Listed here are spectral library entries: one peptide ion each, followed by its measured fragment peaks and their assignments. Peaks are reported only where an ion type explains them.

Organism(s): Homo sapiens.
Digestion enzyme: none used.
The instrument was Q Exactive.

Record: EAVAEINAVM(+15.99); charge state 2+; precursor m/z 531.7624
166.053 ... 999 "y1"
173.092 ... 119 "a2"
183.076 ... 68 "b2-H2O"
201.087 ... 285 "b2"
265.122 ... 235 "y2"
282.145 ... 181 "b3-H2O"
285.156 ... 81 "int NAV"
299.172 ... 100 "int INA"
300.155 ... 134 "b3"
353.182 ... 106 "b4-H2O"
371.193 ... 72 "b4"
428.214 ... 94 "int AEIN"
450.204 ... 57 "y4"
482.224 ... 191 "b5-H2O"
500.236 ... 109 "b5"
613.322 ... 54 "b6"
727.361 ... 105 "b7"
780.393 ... 195 "b8-H2O"
798.398 ... 151 "b8"
Probability correct: 99%

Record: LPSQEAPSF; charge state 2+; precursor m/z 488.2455
166.086 ... 779 "y1"
183.150 ... 81 "a2"
211.145 ... 115 "b2"
235.107 ... 76 "y2-H2O"
253.118 ... 242 "y2"
280.166 ... 72 "b3-H2O"
295.140 ... 86 "int PSQ-H2O"
313.151 ... 199 "int PSQ"
329.146 ... 78 "int QEA"
350.172 ... 303 "y3"
416.178 ... 79 "int SQEA"
426.238 ... 86 "b4"
442.191 ... 308 "int PSQE"
513.231 ... 529 "int PSQEA"
537.266 ... 88 "b5-H2O"
555.278 ... 444 "b5"
598.322 ... 363 "a6"
608.302 ... 129 "b6-H2O"
609.288 ... 250 "b6-NH3"
626.317 ... 999 "b6"
792.387 ... 169 "b8-H2O"
810.396 ... 137 "b8"
Probability correct: 98%

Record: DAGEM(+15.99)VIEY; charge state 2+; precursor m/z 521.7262
136.076 ... 740 "imm Y"
159.077 ... 191 "a2"
182.081 ... 999 "y1"
187.071 ... 139 "b2"
244.092 ... 57 "b3"
293.113 ... 733 "y2-H2O"
334.106 ... 284 "int GEM(+15.99)"
360.195 ... 56 "int M(+15.99)VI"
373.135 ... 106 "b4"
433.176 ... 134 "int GEM(+15.99)V"
502.161 ... 91 "b5-H2O"
555.243 ... 215 "b6-CH4SO"
591.246 ... 174 "a6"
601.227 ... 150 "b6-H2O"
619.238 ... 473 "b6"
668.323 ... 104 "b7-CH4SO"
732.323 ... 103 "b7"
Probability correct: 99%

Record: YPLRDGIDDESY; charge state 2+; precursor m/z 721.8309
136.076 ... 461 "imm Y"
182.081 ... 388 "y1"
217.082 ... 54 "int ES"
231.062 ... 54 "int DD"
233.128 ... 76 "a2"
245.077 ... 54 "int DE"
251.102 ... 46 "y2-H2O"
261.125 ... 58 "b2"
269.113 ... 460 "y2"
314.098 ... 28 "int DES-H2O"
332.108 ... 26 "int DES"
360.104 ... 32 "int DDE"
530.309 ... 43 "b4"
622.282 ... 75 "b11-H2O^2"
640.294 ... 49 "y11^2"
645.336 ... 67 "b5"
702.357 ... 27 "b6"
787.446 ... 102 "a7"
815.437 ... 220 "b7"
912.449 ... 38 "b8-H2O"
930.464 ... 407 "b8"
1027.479 ... 74 "b9-H2O"
1045.494 ... 999 "b9"
1069.443 ... 49 "y9"
1146.542 ... 193 "a10"
1156.531 ... 33 "b10-H2O"
1164.507 ... 34 "y10-H2O"
1174.538 ... 922 "b10"
1182.528 ... 108 "y10"
1233.573 ... 52 "a11"
1243.558 ... 217 "b11-H2O"
1261.579 ... 371 "b11"
1279.579 ... 269 "y11"
Probability correct: 99%

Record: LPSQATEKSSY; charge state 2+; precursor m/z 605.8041
136.075 ... 50 "imm Y"
157.097 ... 18 "int PS-CO"
175.071 ... 39 "int SS"
182.081 ... 107 "y1"
183.149 ... 102 "a2"
185.092 ... 66 "int PS"
211.144 ... 89 "b2"
269.112 ... 87 "y2"
295.138 ... 44 "int PSQ-H2O"
298.175 ... 20 "b3"
313.151 ... 70 "int PSQ"
356.149 ... 22 "y3"
384.187 ... 32 "y7-H2O^2"
408.223 ... 22 "b4-H2O"
426.235 ... 33 "b4"
448.216 ... 30 "y8-H2O^2"
462.744 ... 23 "b9-H2O^2"
484.241 ... 108 "y4"
497.268 ... 26 "b5"
540.253 ... 76 "y10-H2O^2"
540.745 ... 41 "y10-NH3^2"
596.800 ... 27 "prec-H2O^2"
597.291 ... 42 "prec-NH3^2"
613.281 ... 85 "y5"
696.323 ... 34 "y6-H2O"
714.328 ... 216 "y6"
767.348 ... 35 "y7-H2O"
785.367 ... 274 "y7"
855.445 ... 36 "b8"
896.398 ... 63 "y8-NH3"
913.423 ... 74 "y8"
942.484 ... 35 "b9"
982.446 ... 49 "y9-H2O"
1000.457 ... 455 "y9"
1097.507 ... 999 "y10"
1210.591 ... 625 "prec"
Probability correct: 99%